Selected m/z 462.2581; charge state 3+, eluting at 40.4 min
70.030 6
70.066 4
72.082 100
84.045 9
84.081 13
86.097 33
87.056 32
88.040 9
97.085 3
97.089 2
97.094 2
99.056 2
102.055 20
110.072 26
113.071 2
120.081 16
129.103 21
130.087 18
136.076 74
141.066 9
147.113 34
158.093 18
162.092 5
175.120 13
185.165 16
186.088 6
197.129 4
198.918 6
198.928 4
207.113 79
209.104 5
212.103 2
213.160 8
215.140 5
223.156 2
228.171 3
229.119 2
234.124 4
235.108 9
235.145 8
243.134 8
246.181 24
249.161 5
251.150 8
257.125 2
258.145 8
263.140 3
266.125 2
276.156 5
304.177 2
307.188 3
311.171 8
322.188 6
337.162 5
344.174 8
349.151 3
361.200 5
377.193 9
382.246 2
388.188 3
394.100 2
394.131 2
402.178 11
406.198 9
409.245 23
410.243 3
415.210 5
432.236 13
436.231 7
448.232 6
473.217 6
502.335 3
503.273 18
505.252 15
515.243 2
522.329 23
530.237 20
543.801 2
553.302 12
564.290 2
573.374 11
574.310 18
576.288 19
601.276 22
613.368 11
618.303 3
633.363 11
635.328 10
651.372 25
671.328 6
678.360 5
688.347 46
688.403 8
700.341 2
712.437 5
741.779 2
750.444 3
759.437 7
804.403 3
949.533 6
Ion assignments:
147.113	y1+ +K
246.181	y2+ +V
409.245	y3+ +Y
522.329	y4+ +L
651.372	y5+ +E
750.444	y6+ +V
949.533	y9+ +AGA
543.801	y10++ +H
186.088	b2+ +NA
436.231	b4+ +LH
564.290	b6+ +AG
635.328	b7+ +A
129.103	y1-H2O+
130.087	y1-NH3+
228.171	y2-H2O+
633.363	y5-H2O+
618.303	b7-NH3+
87.056	a1+
158.093	a2+
209.104	int. HA
215.140	int. EL-CO
223.156	int. LH-CO
229.119	int. VE
235.145	int. YV-CO
243.134	int. EL
251.150	int. LH
263.140	int. YV
266.125	int. HAG
322.188	int. ALH
337.162	int. HAGA
388.188	int. ELY-H2O
406.198	int. ELY
72.082	immonium V
84.045	immonium E-H2O
84.081	immonium K-NH3
86.097	immonium L/I
102.055	immonium E
110.072	immonium H
136.076	immonium Y
Sequences that fit:
#1 NALHAGAVELYVK - 0.99
Modifications: none
Molecular formula: C63H101N17O18
Calculated mass: 1383.7510 Da
Precursor error: +1.0 ppm
Observed mass: 1383.752 Da
Likely interfering peptide: SFNAAAWR, 2+, precursor 461.73. Ions: y1+ 175.120, b2+ 235.108, b3+ 349.151, y2+ 361.200, y3+ 432.236, y4+ 503.273, y5+ 574.310

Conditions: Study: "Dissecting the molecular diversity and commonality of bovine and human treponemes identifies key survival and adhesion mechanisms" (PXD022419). Cleaved with trypsin. Spectrometer: Q Exactive.